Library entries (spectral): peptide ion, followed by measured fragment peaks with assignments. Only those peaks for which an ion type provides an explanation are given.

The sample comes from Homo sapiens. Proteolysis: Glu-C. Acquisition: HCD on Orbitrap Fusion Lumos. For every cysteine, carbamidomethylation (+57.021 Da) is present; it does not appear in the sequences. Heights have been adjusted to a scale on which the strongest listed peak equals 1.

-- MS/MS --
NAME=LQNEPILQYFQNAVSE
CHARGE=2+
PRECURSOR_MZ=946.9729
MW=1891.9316
M/Z|Intensity|Ion
235.093|1.00|y2
242.150|0.90|b2
485.237|0.69|b4
808.458|0.40|b7
695.373|0.40|b6
936.516|0.40|b8
356.194|0.38|b3
452.288|0.34|internal PILQ
243.109|0.31|internal QN
285.156|0.31|internal NAV
148.061|0.30|y1
244.093|0.30|internal NE
1099.580|0.23|b9
314.146|0.22|internal QNA
276.135|0.22|internal FQ
225.124|0.20|b2-NH3
226.083|0.19|internal NE-H2O
461.216|0.18|internal FQNA
120.081|0.18|Imm-F
678.343|0.18|b6-NH3
468.210|0.18|b4-NH3
439.198|0.18|internal QYF
919.492|0.18|b8-NH3
565.263|0.16|b5-NH3
217.082|0.16|y2-H2O
186.088|0.16|internal NA
390.178|0.15|internal FQN
372.152|0.15|internal QNE
187.108|0.15|internal VS
334.162|0.15|y3
136.076|0.14|Imm-Y
211.144|0.14|internal PI
457.242|0.14|a4
183.149|0.13|internal PI-CO
553.242|0.13|internal YFQN
615.352|0.13|internal PILQY
324.229|0.12|internal PIL
341.146|0.11|internal NEP
454.231|0.10|internal NEPI
1082.556|0.10|b9-NH3
1246.648|0.09|b10
582.290|0.09|b5
Certainty: near certain, 99%

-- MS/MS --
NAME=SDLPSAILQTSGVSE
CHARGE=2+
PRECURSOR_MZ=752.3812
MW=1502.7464
M/Z|Intensity|Ion
235.093|1.00|y2
148.061|0.37|y1
684.357|0.27|b7
571.273|0.26|b6
553.263|0.21|b6-H2O
369.214|0.20|internal LPSA
579.263|0.17|y6
217.082|0.17|y2-H2O
345.177|0.16|internal TSGV
316.151|0.15|b3
820.406|0.14|y8
610.357|0.13|internal PSAILQ
256.130|0.12|internal PSA
203.067|0.11|b2
656.361|0.11|a7
666.346|0.10|b7-H2O
482.298|0.10|internal PSAIL
238.119|0.10|internal PSA-H2O
797.441|0.10|b8
242.150|0.08|internal LQ
689.311|0.07|y7-H2O
707.320|0.07|y7
802.394|0.07|y8-H2O
244.130|0.07|internal SGV
130.050|0.07|y1-H2O
246.109|0.06|internal TSG
102.055|0.06|Imm-E
925.499|0.06|b9
478.215|0.06|y5
1170.600|0.06|b12
185.092|0.05|internal PS
189.087|0.05|internal TS
1152.587|0.05|b12-H2O
1188.608|0.05|y12
343.199|0.05|internal LQT
167.082|0.05|internal PS-H2O
Certainty: near certain, 99%

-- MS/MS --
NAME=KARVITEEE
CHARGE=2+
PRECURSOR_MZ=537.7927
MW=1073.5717
M/Z|Intensity|Ion
259.096|1.00|y2-H2O
798.494|0.96|b7
148.062|0.87|y1
464.273|0.73|b8^2+
927.538|0.59|b8
568.401|0.48|b5
102.056|0.44|Imm-E
399.751|0.37|b7^2+
528.795|0.33|precursor-H2O^2+
651.439|0.26|b6-H2O
84.082|0.23|Imm-K-NH3
277.107|0.21|y2
946.497|0.20|y8
130.052|0.20|y1-H2O
231.100|0.19|internal TE
84.046|0.18|Imm-E-H2O
770.499|0.17|a7
781.469|0.16|b7-NH3
669.449|0.16|b6
540.405|0.15|a5
455.764|0.15|b8-NH3^2+
455.268|0.15|b8-H2O^2+
390.745|0.15|b7-H2O^2+
899.542|0.14|a8
551.374|0.11|b5-NH3
360.145|0.11|internal TEE
391.241|0.10|b7-NH3^2+
335.228|0.09|b6^2+
86.098|0.09|Imm-L/I
213.090|0.09|internal TE-H2O
910.512|0.08|b8-NH3
356.245|0.08|b3
455.314|0.07|b4
326.223|0.07|b6-H2O^2+
388.140|0.07|y3-H2O
203.105|0.07|internal TE-CO
875.459|0.07|y7
780.483|0.07|b7-H2O
507.200|0.06|y4
489.189|0.05|y4-H2O
427.320|0.05|a4
641.455|0.04|a6
Certainty: near certain, 99%

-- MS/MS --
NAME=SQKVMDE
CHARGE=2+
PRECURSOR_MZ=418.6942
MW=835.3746
M/Z|Intensity|Ion
84.081|1.00|Imm-K-NH3
148.060|0.62|y1
84.044|0.29|Imm-E-H2O
102.055|0.27|Imm-E
130.050|0.25|y1-H2O
263.088|0.22|y2
621.292|0.22|y5
216.098|0.21|b2
443.262|0.13|b4
104.053|0.10|Imm-M
245.077|0.09|y2-H2O
394.129|0.07|y3
732.324|0.06|y6-NH3
425.251|0.06|b4-H2O
199.071|0.05|b2-NH3
101.107|0.05|Imm-K
Certainty: near certain, 99%

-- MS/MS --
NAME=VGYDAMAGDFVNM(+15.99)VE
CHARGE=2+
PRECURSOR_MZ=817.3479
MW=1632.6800
M/Z|Intensity|Ion
129.103|1.00|a2
136.076|0.77|Imm-Y
148.061|0.70|y1
120.081|0.52|Imm-F
247.130|0.46|y2
1027.424|0.30|b10
1126.496|0.23|b11
708.305|0.22|b7
361.156|0.20|internal VNM(+15.99)
244.094|0.19|internal AGD
102.055|0.18|Imm-E
880.356|0.18|b9
435.190|0.17|b4
1240.546|0.17|b12
407.160|0.17|internal GYDA
336.121|0.14|internal GYD
130.051|0.13|y1-H2O
394.167|0.13|y3
1387.571|0.13|b13
506.225|0.11|b5
478.234|0.11|a5
Certainty: near certain, 99%